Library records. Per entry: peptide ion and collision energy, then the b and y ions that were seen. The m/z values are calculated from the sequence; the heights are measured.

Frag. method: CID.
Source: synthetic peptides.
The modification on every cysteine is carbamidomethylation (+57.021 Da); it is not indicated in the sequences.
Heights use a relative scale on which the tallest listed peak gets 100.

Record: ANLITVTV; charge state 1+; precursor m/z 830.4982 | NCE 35
299.1714	5	b3
412.2554	10	b4
419.2500	4	y4
513.3031	14	b5
532.3341	4	y5
612.3715	100	b6
645.4182	3	y6
713.4192	43	b7
759.4611	2	y7

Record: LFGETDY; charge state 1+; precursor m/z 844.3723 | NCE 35
261.1598	8	b2
297.1081	3	y2
318.1812	4	b3
398.1558	15	y3
447.2238	33	b4
527.1984	3	y4
548.2715	42	b5
584.2198	29	y5
663.2985	100	b6
731.2883	15	y6

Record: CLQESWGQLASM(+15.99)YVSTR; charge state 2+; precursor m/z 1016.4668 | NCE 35
363.1987	48	y3
402.1806	10	b3
462.2671	14	y4
531.2231	10	b4
586.2924	2	y10^2
618.2552	10	b5
625.3304	41	y5
772.3658	22	y6
804.3345	12	b6
859.3978	100	y7
861.3560	11	b7
879.9094	23	y15^2
930.4349	83	y8
936.4515	4	y16^2
989.4146	21	b8
1043.5190	52	y9
1102.4987	30	b9
1171.5776	21	y10
1173.5358	44	b10
1228.5990	93	y11
1260.5677	11	b11
1407.6031	20	b12
1414.6783	37	y12
1501.7104	28	y13
1570.6665	12	b13
1630.7529	13	y14
1669.7349	52	b14
1756.7670	6	b15
1758.8115	3	y15
1857.8146	5	b16

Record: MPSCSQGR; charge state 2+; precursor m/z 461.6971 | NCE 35
229.1005	6	b2
232.1404	3	y2
316.1326	4	b3
347.6505	7	y6^2
360.1990	3	y3
396.1769	100	y7^2
447.2310	14	y4
476.1632	1	b4
607.2617	8	y5
694.2937	30	y6
791.3464	30	y7